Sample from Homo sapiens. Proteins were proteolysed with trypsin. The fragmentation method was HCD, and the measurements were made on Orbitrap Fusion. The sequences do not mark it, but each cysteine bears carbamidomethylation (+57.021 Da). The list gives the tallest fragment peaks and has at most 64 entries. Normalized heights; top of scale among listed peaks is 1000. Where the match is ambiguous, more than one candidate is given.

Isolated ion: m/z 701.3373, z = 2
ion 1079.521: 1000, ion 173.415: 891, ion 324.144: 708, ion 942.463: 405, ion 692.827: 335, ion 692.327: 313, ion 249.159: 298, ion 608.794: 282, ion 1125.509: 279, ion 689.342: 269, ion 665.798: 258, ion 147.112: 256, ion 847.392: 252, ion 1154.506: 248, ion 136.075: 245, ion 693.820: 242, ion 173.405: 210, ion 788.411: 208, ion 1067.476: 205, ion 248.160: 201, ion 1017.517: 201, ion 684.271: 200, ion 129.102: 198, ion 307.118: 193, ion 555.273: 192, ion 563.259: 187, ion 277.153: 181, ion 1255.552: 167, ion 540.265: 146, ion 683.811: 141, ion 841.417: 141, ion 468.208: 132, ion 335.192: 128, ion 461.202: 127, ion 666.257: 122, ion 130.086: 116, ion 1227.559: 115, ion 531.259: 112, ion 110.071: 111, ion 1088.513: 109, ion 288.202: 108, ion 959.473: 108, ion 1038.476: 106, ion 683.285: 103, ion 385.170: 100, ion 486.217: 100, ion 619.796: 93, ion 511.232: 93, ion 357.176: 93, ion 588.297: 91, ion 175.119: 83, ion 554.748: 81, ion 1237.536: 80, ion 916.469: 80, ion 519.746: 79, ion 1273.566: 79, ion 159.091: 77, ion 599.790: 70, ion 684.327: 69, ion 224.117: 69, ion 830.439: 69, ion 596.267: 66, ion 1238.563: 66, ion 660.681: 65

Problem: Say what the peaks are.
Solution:
- 147.112: y1
- 248.160: y2
- 335.192: y3
- 555.273: y5
- 1038.476: y9
- 519.746: y9++
- 1125.509: y10
- 563.259: y10++
- 619.796: y11++
- 277.153: b2
- 847.392: b7
- 1067.476: b9
- 1154.506: b10
- 1255.552: b11
- 129.102: y1-H2O
- 130.086: y1-NH3
- 511.232: y9-NH3++
- 554.748: y10-NH3++
- 1237.536: b11-H2O
- 249.159: a2
- 1227.559: a11
- 692.327: prec-H2O++
- 136.075: immonium Y
- 692.827: prec-H2O++ isotope

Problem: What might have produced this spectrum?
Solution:
1. YLSPRDDGYSTK, 99%

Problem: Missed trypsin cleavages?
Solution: Yes: after R5 (1 in all).

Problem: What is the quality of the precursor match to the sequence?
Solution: Calculation gives m/z 701.3359, hence an error of +2.0 ppm.